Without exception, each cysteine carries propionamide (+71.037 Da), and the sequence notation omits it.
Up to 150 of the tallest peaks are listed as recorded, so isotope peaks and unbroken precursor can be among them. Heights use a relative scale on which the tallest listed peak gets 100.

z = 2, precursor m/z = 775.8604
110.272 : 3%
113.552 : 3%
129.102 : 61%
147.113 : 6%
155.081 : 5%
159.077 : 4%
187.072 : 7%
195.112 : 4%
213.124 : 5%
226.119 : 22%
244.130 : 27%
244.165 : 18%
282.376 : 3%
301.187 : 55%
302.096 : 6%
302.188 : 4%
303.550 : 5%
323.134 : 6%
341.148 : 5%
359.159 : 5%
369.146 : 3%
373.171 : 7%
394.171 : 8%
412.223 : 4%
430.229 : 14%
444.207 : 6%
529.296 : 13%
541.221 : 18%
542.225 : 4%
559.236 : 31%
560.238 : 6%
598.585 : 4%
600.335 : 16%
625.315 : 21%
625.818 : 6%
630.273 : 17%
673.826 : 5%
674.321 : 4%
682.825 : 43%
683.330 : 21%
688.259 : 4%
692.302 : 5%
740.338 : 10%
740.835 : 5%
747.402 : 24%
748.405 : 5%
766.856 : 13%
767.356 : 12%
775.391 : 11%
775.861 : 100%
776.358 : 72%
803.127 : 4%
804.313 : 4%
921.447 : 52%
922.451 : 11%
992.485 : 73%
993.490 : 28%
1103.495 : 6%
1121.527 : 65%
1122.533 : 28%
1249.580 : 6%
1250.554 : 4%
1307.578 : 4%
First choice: ADDKEACFAVEGPK - high, 99%
PTMs: only the fixed ones
Molecular formula: C66H103N17O24S
Calculated mass: 1549.7083 Da
Error: -1.3 ppm
Share of listed intensity explained: 89%
Backbone bonds with an ion: 13 of 13
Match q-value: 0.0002
Species: Bos taurus
Order not fixed by the main ion series: none
Fragment matches:
m/z 129.102: y1-H2O+
m/z 147.113: y1+
m/z 155.081: internal-GP
m/z 159.077: a2+
m/z 187.072: b2+
m/z 244.130: internal-DK
m/z 244.165: y2+
m/z 301.187: y3+
m/z 302.096: b3+
m/z 302.188: y3+ iso1
m/z 373.171: internal-DKE
m/z 412.223: y4-H2O+
m/z 430.229: y4+
m/z 444.207: internal-DKEA
m/z 529.296: y5+
m/z 541.221: b5-H2O+
m/z 542.225: b5-H2O+ iso1
m/z 559.236: b5+
m/z 560.238: b5+ iso1
m/z 600.335: y6+
m/z 625.315: y11++
m/z 625.818: y11++ iso1
m/z 630.273: b6+
m/z 673.826: y12-H2O++
m/z 674.321: y12-H2O++ iso1
m/z 682.825: y12++
m/z 683.330: y12++ iso1
m/z 740.338: y13++
m/z 740.835: y13++ iso1
m/z 747.402: y7+
m/z 748.405: y7+ iso1
m/z 766.856: parent-H2O++
m/z 767.356: parent-H2O++ iso1
m/z 775.861: parent++
m/z 776.358: parent++ iso1
m/z 804.313: b7+
m/z 921.447: y8+
m/z 922.451: y8+ iso1
m/z 992.485: y9+
m/z 993.490: y9+ iso1
m/z 1103.495: b10-H2O+
m/z 1121.527: y10+
m/z 1122.533: y10+ iso1

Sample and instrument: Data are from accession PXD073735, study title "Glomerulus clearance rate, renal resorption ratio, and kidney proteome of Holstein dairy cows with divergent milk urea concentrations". The sample originates from Bos taurus. Sample details: strain: German Holstein; material: kidney cortex and medulla; medium: total mixed ration, 15% crude protein. Digestion enzyme: trypsin. The instrument was Q Exactive HF.